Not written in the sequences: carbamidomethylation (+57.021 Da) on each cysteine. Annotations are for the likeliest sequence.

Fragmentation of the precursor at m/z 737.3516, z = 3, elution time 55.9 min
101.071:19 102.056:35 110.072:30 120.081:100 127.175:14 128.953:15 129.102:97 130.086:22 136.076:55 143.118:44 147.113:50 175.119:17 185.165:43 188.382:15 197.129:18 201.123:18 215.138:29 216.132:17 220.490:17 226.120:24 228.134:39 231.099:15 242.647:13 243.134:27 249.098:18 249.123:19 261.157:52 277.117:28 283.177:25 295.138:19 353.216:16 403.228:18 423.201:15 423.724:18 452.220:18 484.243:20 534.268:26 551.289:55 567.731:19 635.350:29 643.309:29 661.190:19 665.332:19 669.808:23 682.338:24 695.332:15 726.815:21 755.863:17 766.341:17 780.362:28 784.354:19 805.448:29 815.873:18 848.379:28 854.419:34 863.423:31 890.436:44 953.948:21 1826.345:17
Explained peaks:
147.113	y1 +K
261.157	y2 +N
216.132	y4(2+) +GI
635.350	y6 +GF
805.448	y8 +GI
403.228	y8(2+)
643.309	y12(2+)
755.863	y15(2+) +PAG
784.354	y16(2+) +G
228.134	b3 +GIG
129.102	y1-H2O
130.086	y1-NH3
682.338	b8-H2O
780.362	b9-NH3
143.118	a2
226.120	internal-GPA
102.056	E immonium
120.081	F immonium
Possible identities:
- GIGMGNLGPAGM[Oxidation]GM[Oxidation]EGIGFGINK	probable
Molecular formula: C93H152N26O30S3
Theoretical neutral mass: 2209.0330 Da
Precursor mass error: -0.0 ppm
Intensity explained: 41%
Bond coverage: 9 of 22
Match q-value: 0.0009
Taxon: Mus musculus
Order taken from the database: G1-G3, M4-L7, P9-G11, M12-E15, G16-I17, G18-F19, G20-I21

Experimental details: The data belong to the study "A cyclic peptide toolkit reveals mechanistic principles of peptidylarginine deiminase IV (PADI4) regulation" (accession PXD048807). In terms of species, the sample is from Mus musculus. Sample details: strain: E14 mouse embryonic stem cells; material: cell lysate; genotype: stable expression of human PADI4; extract: cyclic peptide pull-down. The protease used was trypsin. The measurements used Q Exactive as the mass spectrometer and HCD for fragmentation.